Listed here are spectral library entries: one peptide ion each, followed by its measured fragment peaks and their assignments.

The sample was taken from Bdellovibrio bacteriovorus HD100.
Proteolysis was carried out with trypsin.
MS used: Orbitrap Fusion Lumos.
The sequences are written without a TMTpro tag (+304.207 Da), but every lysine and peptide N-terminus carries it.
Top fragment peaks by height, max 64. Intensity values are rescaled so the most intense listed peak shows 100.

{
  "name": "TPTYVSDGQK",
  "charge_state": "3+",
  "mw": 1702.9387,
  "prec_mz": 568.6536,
  "mz": [136.076,203.066,226.816,226.832,230.170,235.143,259.104,279.682,281.186,281.679,293.680,301.677,302.684,305.213,310.190,361.213,362.235,375.211,378.267,388.252,388.288,405.259,406.262,442.274,450.317,451.319,489.789,490.291,490.793,560.334,562.352,576.367,579.377,586.351,601.363,603.360,604.362,619.374,620.293,620.354,636.399,695.405,721.419,723.398,739.430,749.415,751.426,766.422,767.425,803.418,820.445,821.437,837.459,838.456,866.492,899.393,919.521,937.529,953.523,981.549,1068.563,1125.577,1155.754,1398.431],
  "RelativeIntensity": [66,8,17,8,7,6,6,6,7,10,9,3,3,16,6,6,4,10,4,4,10,3,75,4,7,98,4,4,5,9,12,7,13,65,3,4,93,10,2,2,38,3,4,6,29,17,18,5,100,3,9,5,2,31,10,2,2,4,3,3,2,2,2,2],
  "ann": ["immonium Y","internal-SD","","","","","","","","y2-17^2","","","","intact tag","y3-17^2","","","","a1","","","","b1","","","y1","","","","","y2-17","a3","y2","b3-18","","","b3","y3-17","","","y3","","","","a4","b4-18","y4","","b4","","y5-18","y5-17","","y5","b5","","y6-18","y6","b6","","","b8","",""]
}
P(correct): 99%

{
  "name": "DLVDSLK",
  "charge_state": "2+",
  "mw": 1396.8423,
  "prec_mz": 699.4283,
  "mz": [226.822,230.170,232.177,233.180,239.095,295.102,305.214,348.258,388.217,388.287,420.241,423.736,451.320,478.280,491.302,496.320,505.331,533.325,548.301,564.403,590.383,600.363,604.398,614.381,632.394,633.855,651.436,690.424,704.393,746.420,747.421,749.442,766.463,766.551,782.474,806.464,816.443,818.493,823.498,834.451,846.466,865.531,917.508,919.544,929.531,933.508,947.536,965.549,978.614,1011.555,1030.592,1083.607,1087.619,1093.642,1147.651,1165.679,1168.685,1219.698,1224.721,1225.712,1236.715,1237.715,1240.724,1242.731],
  "RelativeIntensity": [29,16,7,9,2,2,15,3,2,7,62,7,54,4,2,3,5,36,2,15,3,2,7,3,31,4,67,6,2,2,71,2,37,2,5,2,5,12,2,31,2,18,4,6,14,2,25,5,26,3,2,3,2,13,2,7,11,13,5,7,61,100,62,74],
  "ann": ["","","","","","","intact tag","","","","b1","","y1","","","","a2","b2","","y2","","","a3","b3-18","b3","","y3","precursor-18^2","","","b4","y4-17","y4","","","","b5-18","","","b5","","y5","","a6","b6-18","","b6","","y6","","","","","","","","","","","","","","",""]
}
P(correct): 99%